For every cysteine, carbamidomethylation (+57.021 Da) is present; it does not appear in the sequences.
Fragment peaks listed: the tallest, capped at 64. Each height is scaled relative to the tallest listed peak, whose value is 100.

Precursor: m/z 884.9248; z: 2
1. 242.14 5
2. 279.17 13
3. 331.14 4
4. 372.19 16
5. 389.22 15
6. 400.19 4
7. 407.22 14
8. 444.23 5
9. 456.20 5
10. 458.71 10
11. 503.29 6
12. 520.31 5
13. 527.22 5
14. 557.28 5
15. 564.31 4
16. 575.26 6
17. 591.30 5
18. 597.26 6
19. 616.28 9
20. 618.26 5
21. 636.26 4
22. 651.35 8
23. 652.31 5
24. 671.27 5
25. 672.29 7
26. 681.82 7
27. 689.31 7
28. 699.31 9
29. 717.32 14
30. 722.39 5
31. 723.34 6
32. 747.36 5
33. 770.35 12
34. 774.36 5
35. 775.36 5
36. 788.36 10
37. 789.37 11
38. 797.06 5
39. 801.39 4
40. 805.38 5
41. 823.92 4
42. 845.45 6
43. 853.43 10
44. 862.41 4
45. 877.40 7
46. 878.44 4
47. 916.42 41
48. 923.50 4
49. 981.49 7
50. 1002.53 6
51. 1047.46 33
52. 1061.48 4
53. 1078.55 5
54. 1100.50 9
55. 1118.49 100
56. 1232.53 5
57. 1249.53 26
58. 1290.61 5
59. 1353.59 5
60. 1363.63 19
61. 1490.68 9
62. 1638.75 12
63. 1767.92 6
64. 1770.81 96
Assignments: b(11) 1118.49 | b(9) 916.42 | b(10) 1047.46 | b(12) 1249.53 | int. ATAQ 372.19 | y(3)-H2O 389.22 | b(7) 717.32 | y(3) 407.22 | y(2) 279.17 | b(8)-H2O 770.35 | y(7) 853.43 | b(8) 788.36 | b(11)-H2O 1100.50 | b(7)-H2O 699.31 | b(6) 616.28 | b(14) 1490.68 | y(5) 651.35 | y(8) 981.49 | y(4)-NH3 503.29 | int. AMLQ 444.23 | y(6) 722.39 | y(4) 520.31 | b(5)-H2O 527.22 | int. AMQ 331.14
Potential peptides:
#1 VAMQDATAQMAMLQFI (prob. 99%)
Modifications: none | Precursor error: -0.4 ppm | Share of listed intensity explained: 54% | Bonds covered: 9 of 15 | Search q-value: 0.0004 | Protein match: Aconitate hydratase, mitochondrial (Aco2, Q99KI0) | Location: 96-111 | Protein's organism: Mus musculus | Measured neutral mass: 1767.835 Da | Cleavage: one end was not made by the enzyme

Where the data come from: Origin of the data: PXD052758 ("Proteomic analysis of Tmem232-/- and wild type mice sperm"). Sample origin: Mus musculus. Sample details: material: sperm from caudal epididymis; time: 8 weeks old; multiplexed genotypes: Tmem232 knockout and wild type. Digestion was done with trypsin. The instrument was timsTOF Pro. These are deconvoluted peaks, so an ion of higher charge, the precursor included, can appear at its 1+ m/z.